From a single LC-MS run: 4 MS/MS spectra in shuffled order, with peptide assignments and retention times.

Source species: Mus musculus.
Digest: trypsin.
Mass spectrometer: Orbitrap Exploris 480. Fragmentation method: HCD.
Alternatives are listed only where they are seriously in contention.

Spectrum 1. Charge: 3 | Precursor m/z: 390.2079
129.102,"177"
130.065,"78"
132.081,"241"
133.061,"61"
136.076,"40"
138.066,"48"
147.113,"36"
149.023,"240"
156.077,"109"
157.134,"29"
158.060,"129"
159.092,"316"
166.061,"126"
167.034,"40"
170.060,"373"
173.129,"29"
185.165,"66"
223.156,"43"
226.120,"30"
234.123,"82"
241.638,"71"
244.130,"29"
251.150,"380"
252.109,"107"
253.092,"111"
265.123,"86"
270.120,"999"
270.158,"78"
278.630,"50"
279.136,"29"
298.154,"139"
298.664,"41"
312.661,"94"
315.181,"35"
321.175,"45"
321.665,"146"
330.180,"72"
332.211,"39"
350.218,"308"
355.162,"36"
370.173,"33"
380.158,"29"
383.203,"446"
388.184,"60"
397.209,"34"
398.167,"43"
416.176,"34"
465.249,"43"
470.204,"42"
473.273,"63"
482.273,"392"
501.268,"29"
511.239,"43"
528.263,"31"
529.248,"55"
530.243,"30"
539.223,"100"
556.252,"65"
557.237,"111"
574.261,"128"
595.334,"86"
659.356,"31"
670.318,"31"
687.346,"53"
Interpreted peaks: 133.06 [y1]; 270.12 [y2]; 383.20 [y3]; 482.27 [y4]; 241.64 [y4²⁺]; 315.18 [b2]; 574.26 [b5]; 687.35 [b6]; 252.11 [y2-H2O]; 253.09 [y2-NH3]; 465.25 [y4-NH3]; 298.15 [b2-NH3]; 470.20 [b4-NH3]; 556.25 [b5-H2O]; 557.24 [b5-NH3]; 278.63 [b5-H2O²⁺]; 670.32 [b6-NH3]; 659.36 [a6]; 223.16 [int IH-CO]; 244.13 [int KD]; 251.15 [int IH]; 350.22 [int VIH]; 388.18 [int KDGS]; 159.09 [immonium W]
Likeliest peptide: WKDGSIVIHN (confident, 99%)
Retention time: 57.2 min

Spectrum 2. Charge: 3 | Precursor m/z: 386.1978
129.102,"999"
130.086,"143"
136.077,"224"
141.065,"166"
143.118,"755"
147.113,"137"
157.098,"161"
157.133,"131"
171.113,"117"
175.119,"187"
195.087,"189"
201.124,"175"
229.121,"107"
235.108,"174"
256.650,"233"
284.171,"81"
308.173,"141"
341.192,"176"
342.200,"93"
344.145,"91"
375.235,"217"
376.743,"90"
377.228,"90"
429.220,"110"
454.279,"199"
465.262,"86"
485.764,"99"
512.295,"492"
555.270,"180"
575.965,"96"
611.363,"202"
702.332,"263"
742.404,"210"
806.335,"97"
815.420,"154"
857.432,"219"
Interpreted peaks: 175.12 [y1]; 375.24 [y3]; 512.30 [y4]; 256.65 [y4²⁺]; 611.36 [y5]; 742.40 [y6]; 857.43 [y7]; 429.22 [y7²⁺]; 485.76 [y8²⁺]; 344.15 [int DLD]
Likeliest peptide: ADLDMVHLSR (confident, 99%)
Retention time: 68.4 min

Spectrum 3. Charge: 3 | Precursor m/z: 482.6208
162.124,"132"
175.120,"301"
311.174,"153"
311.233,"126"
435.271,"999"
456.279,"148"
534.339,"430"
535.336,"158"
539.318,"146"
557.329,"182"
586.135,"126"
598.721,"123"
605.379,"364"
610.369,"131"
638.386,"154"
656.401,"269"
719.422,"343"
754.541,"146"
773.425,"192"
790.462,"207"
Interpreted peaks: 175.12 [y1]; 435.27 [y3]; 534.34 [y4]; 605.38 [y5]; 719.42 [y6]; 790.46 [y7]; 456.28 [b4]; 557.33 [b5]; 656.40 [b6]; 773.43 [y7-NH3]; 539.32 [b5-H2O]; 638.39 [b6-H2O]
Likeliest peptide: KDIVTVANAVFLR (confident, 99%)
Retention time: 97.6 min

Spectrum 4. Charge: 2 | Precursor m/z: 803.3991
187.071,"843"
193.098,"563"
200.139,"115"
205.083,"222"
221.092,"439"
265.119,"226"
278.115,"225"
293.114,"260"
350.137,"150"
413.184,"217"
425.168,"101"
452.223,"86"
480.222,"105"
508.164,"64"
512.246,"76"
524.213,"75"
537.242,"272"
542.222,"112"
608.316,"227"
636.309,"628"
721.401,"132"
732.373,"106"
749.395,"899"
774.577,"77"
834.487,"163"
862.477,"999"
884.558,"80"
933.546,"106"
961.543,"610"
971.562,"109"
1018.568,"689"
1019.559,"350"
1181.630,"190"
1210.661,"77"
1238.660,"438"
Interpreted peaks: 205.08 [y2]; 425.17 [y4]; 480.22 [b4]; 537.24 [b5]; 636.31 [b6]; 749.40 [b7]; 862.48 [b8]; 961.54 [b9]; 1018.57 [b10]; 1181.63 [b11]; 1238.66 [b12]; 187.07 [y2-H2O]; 350.14 [y3-H2O]; 732.37 [b7-NH3]; 200.14 [a2]; 452.22 [a4]; 608.32 [a6]; 721.40 [a7]; 834.49 [a8]; 1210.66 [a12]; 193.10 [int GY-CO]; 221.09 [int GY]; 265.12 [int YE-CO]; 278.12 [int GYG]; 293.11 [int YE]
Likeliest peptide: NLDHGVLLVGYGYEG (confident, 99%)
Retention time: 99.1 min